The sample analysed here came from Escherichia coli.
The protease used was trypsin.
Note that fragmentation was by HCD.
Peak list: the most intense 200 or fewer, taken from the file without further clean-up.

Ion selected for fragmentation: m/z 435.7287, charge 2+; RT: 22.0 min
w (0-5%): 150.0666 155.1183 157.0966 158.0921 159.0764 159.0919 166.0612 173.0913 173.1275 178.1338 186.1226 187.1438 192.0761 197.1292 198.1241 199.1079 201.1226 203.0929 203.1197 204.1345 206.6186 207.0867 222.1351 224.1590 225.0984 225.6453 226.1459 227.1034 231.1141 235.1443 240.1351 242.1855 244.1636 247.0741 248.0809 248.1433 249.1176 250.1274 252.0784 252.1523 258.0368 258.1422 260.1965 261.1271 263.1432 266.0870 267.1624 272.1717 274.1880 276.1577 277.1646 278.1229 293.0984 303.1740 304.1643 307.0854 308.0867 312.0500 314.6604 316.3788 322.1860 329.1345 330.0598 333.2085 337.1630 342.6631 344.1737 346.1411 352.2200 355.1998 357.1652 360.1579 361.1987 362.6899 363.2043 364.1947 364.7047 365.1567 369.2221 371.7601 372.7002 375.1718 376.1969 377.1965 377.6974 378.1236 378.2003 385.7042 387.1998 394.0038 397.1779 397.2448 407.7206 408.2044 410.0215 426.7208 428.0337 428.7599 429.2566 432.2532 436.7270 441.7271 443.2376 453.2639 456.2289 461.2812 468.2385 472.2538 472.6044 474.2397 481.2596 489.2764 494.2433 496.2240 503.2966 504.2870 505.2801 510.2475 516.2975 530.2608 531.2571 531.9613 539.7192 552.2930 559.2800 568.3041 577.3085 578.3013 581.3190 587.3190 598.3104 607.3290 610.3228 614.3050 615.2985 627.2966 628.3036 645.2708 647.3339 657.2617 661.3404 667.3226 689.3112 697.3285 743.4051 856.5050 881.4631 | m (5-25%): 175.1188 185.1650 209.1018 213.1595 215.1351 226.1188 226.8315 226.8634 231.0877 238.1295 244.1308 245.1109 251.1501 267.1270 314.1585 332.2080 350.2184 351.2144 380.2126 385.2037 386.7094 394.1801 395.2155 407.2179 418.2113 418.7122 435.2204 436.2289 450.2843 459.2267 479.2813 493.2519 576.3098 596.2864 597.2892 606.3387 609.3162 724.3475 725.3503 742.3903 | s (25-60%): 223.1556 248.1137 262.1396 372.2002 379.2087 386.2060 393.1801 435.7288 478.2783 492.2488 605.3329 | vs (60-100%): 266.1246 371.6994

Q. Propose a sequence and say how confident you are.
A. GAHIVMDK [0.99]

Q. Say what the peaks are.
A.
- 266.1246: b3
- 371.6994: y6(2+)
- 262.1396: y2
- 492.2488: y4
- 605.3329: y5
- 435.7288: prec(2+)
- 379.2087: b4
- 393.1801: y3
- 478.2783: b5
- 248.1137: b3-H2O
- 372.2002: y6(2+) M+1
- 223.1556: HI-CO internal
- 436.2289: prec(2+) M+1
- 251.1501: HI internal
- 351.2144: a4
- 606.3387: y5 M+1
- 213.1595: IV internal
- 493.2519: y4 M+1
- 350.2184: HIV internal
- 742.3903: y6
- 724.3475: b7
- 407.2179: y7(2+)
- 267.1270: b3 M+1
- 244.1308: y2-H2O
- 609.3162: b6
- 380.2126: b4 M+1
- 185.1650: IV-CO internal
- 394.1801: y3 M+1
- 479.2813: b5 M+1
- 209.1018: AH internal
- 450.2843: a5
- 238.1295: a3
- 725.3503: b7 M+1
- 459.2267: IVMD internal
- 245.1109: y2-NH3
- 263.1432: y2 M+1
- 436.7270: prec(2+) M+2
- 407.7206: y7(2+) M+1
- 481.2596: HIVM internal
- 249.1176: b3-H2O M+1
- 372.7002: y6(2+) M+2
- 375.1718: y3-H2O
- 361.1987: b4-H2O
- 203.1197: VM-CO internal
- 322.1860: AHI internal
- 247.0741: MD internal
- 224.1590: HI-CO internal M+1
- 610.3228: b6 M+1
- 346.1411: VMD internal
- 231.1141: VM internal
- 426.7208: prec-H2O(2+)
- 252.1523: HI internal M+1
- 362.6899: y6-H2O(2+)
- 587.3190: y5-H2O
- 581.3190: a6
- 352.2200: a4 M+1
- 474.2397: y4-H2O

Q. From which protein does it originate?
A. UDP-N-acetylglucosamine 1-carboxyvinyltransferase (murA, Q8X9J9), residues 153 to 160.

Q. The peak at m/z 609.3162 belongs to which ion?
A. The peak at m/z 609.3162 is b6: the first 6 residues (GAHIVM), charge 1+.

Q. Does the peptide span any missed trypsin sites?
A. No.

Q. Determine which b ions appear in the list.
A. b3, b4, b5, b6 and b7.